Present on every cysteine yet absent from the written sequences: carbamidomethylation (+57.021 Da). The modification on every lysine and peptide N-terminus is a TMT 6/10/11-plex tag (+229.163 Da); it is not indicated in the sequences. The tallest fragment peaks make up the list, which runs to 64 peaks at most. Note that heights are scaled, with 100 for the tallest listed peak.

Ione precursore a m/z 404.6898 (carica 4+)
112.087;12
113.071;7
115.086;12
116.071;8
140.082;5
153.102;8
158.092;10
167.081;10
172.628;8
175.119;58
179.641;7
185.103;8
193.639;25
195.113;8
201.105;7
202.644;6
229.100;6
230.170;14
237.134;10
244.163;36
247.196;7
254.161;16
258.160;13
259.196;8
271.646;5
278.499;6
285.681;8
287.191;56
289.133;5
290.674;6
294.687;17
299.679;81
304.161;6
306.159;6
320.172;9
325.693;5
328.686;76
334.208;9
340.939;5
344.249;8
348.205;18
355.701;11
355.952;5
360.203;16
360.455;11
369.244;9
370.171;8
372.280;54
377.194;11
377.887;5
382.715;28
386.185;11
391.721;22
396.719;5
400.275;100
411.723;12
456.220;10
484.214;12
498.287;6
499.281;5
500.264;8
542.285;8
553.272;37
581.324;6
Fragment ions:
ion	m/z
y1 +R	175.119
y2 +M	306.159
y5²⁺ +PRP	328.686
b1²⁺ +R	193.639
b2²⁺ +E	258.160
y1-NH3	158.092
y2-NH3	289.133
y3-NH3	386.185
y4-NH3	542.285
y4-NH3²⁺	271.646
y5-NH3²⁺	320.172
y7-H3PO4²⁺	411.723
b2-NH3	498.287
b3-H3PO4²⁺	299.679
b4-H3PO4²⁺	348.205
imm. R-NH3	112.087
whole tag	230.170
Plausible peptides:
1. RET(ph)PS(ph)PRPMR (99%)
Modified residues: phosphorylation on T3 and phosphorylation on S5; Mass error: -0.3 ppm; Intensity explained: 36%; Bond coverage: 5 of 9; From protein: Serine/arginine repetitive matrix protein 2 (SRRM2, Q9UQ35); Protein's organism: Homo sapiens

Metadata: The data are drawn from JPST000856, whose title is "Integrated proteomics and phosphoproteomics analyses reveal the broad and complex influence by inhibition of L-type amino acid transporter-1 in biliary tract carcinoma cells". Source organism: Homo sapiens. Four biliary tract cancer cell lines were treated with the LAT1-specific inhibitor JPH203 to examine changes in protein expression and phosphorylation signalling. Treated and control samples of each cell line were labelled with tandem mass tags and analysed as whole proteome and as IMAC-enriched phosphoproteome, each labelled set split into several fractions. Conditions of this sample: strain: KKU-055; material: biliary tract cancer cells; extract: IMAC phosphopeptide enrichment. The proteins were cleaved with trypsin. Spectra were acquired on Q Exactive.